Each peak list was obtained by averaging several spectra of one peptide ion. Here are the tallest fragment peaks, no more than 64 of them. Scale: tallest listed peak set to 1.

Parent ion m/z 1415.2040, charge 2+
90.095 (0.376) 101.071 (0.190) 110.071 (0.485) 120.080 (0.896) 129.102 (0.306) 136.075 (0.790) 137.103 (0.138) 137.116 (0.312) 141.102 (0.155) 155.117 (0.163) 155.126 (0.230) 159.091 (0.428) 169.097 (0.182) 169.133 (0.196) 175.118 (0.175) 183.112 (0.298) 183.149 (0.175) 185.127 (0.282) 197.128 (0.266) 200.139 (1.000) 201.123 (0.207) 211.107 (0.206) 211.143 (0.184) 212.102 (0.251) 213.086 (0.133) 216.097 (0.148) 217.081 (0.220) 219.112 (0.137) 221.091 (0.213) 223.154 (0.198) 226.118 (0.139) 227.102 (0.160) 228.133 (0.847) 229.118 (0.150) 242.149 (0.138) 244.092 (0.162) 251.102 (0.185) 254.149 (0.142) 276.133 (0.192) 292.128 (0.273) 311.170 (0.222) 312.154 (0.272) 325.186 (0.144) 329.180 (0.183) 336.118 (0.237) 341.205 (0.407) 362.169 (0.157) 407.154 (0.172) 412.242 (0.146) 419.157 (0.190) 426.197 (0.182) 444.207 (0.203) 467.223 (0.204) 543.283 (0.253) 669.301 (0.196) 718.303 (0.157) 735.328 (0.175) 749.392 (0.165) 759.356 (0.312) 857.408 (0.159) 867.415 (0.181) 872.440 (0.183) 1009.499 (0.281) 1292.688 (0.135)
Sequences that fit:
1. NLTDYGAFVDLGGVDGLLHITDMAWK(+8.01) (probable)
Explained intensity: 66%
Bond coverage: 12 of 25
Explained peaks:
- immonium H, 110.07
- immonium F, 120.08
- immonium Y, 136.08
- y1-18, 137.12
- y1, 155.13
- immonium W, 159.09
- a2, 200.14
- int. DL-28, 201.12
- b2-17, 211.11
- int. TD, 217.08
- int. AF, 219.11
- int. YG, 221.09
- b2, 228.13
- int. DL, 229.12
- int. GAF, 276.13
- int. YGA, 292.13
- b3-18, 311.17
- b3-17, 312.15
- b3, 329.18
- int. DYG, 336.12
- y2, 341.21
- int. FVD, 362.17
- int. DYGA, 407.15
- y3, 412.24
- int. TDMA, 419.16
- b4-18, 426.20
- b4, 444.21
- int. HITD, 467.22
- y4, 543.28
- b7-17, 718.30
- b7, 735.33
- y6, 759.36
- y7, 872.44
- y8, 1009.50
- y11, 1292.69

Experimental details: The specimen is from Escherichia coli. Ion dissociation was performed by HCD.